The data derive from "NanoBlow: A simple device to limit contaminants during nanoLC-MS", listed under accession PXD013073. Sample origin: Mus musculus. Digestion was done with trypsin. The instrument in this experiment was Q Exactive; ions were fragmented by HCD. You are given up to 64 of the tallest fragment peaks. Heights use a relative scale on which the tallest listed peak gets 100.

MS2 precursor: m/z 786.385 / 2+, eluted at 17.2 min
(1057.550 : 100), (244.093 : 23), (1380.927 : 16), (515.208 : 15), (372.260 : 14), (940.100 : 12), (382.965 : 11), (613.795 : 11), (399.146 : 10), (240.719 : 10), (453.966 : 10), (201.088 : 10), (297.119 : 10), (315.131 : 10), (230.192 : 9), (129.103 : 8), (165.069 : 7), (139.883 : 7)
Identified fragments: y3 = 372.26, y10 = 1057.55, b2 = 201.09, b6 = 515.21, y1-18 = 129.10, internal DGA = 244.09, internal DGAA = 315.13
ID: AEDGAAPSPSSETPKK (tentative)
Observed mass: 1570.755 Da